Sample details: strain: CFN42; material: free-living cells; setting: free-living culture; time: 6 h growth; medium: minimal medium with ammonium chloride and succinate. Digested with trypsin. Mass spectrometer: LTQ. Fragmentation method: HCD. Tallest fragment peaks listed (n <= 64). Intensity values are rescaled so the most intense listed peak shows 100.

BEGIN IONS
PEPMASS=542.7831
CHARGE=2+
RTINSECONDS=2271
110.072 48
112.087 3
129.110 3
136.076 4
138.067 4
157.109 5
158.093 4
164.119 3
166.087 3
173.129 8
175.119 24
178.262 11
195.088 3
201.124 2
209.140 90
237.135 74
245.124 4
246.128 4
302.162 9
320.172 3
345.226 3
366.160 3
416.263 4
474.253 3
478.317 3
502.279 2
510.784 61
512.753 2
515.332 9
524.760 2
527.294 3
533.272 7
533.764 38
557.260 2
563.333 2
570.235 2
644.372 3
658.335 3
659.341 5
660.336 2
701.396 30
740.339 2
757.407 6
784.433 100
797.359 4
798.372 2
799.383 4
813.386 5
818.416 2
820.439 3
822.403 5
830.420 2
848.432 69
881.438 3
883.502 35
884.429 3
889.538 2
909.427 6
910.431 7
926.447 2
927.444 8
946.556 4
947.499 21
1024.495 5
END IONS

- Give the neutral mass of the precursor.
  The calculation (m/z − 1.00728) × 2 returns 1083.552 Da.

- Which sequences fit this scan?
  #1 HVM[Oxidation]GEVAGIR (prob. 99%)

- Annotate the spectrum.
  y(1) = 175.119 | y(3) = 345.226 | y(4) = 416.263 | y(5) = 515.332 | y(6) = 644.372 | y(7) = 701.396 | y(8) = 848.432 | y(9) = 947.499 | y(9)++ = 474.253 | b(2) = 237.135 | b(5) = 570.235 | b(7) = 740.339 | b(8) = 797.359 | y(1)-H2O = 157.109 | y(1)-NH3 = 158.093 | y(8)-CH4SO = 784.433 | y(8)-H2O = 830.420 | y(9)-CH4SO = 883.502 | b(3)-CH4SO = 320.172 | b(3)-H2O = 366.160 | a(2) = 209.140 | prec-CH4SO++ = 510.784 | H immonium = 110.072 | R-NH3 immonium = 112.087

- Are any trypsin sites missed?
  Missed sites: 0.

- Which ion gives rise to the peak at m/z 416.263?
  m/z 416.263 is y(4): the last 4 residues (AGIR), charge 1+.

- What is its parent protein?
  Inositol-1-monophosphatase (suhBch, Q2K4G6), residues 176 to 185.

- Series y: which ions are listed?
  y1, y3, y4, y5, y6, y7, y8 and y9.